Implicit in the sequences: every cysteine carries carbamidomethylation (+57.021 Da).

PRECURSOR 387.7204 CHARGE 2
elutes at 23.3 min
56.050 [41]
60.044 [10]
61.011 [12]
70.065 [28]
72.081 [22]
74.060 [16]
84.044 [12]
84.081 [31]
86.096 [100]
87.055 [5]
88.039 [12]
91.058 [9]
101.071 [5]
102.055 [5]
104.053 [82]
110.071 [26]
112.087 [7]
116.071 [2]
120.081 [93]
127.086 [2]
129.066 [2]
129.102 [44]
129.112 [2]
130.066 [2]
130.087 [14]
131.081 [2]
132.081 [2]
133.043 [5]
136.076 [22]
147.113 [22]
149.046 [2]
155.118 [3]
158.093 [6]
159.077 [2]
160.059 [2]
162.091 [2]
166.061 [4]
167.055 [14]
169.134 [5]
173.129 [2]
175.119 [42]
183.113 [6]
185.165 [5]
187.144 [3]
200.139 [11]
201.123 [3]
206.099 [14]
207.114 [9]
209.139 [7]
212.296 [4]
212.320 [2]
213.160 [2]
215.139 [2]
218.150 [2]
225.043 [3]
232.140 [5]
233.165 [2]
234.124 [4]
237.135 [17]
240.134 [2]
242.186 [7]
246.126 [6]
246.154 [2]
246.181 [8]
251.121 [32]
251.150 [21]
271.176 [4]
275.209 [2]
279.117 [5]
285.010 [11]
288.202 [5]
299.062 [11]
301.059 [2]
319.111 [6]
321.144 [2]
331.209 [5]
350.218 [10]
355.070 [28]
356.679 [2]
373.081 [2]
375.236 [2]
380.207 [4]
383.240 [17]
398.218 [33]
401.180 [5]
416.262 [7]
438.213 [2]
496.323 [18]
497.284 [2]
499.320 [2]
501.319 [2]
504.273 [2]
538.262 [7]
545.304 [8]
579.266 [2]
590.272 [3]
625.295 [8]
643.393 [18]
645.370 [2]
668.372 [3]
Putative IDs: {"KAAEEVK": "55%", "none of these": "45%"}
Neutral mass: 773.426 Da
Explained peaks:
ion	m/z
imm V	72.081
imm E-H2O	84.044
imm K-NH3	84.081
imm E	102.055
y1-H2O	129.102
y1-NH3	130.087
y1	147.113
b2-NH3	183.113
b2	200.139
y2	246.181
b3	271.176

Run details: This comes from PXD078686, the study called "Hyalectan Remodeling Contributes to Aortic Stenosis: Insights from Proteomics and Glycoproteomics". The sample originates from Homo sapiens. Proteins were subjected to digestion with trypsin. Spectra were acquired by HCD fragmentation; the instrument was Q Exactive HF.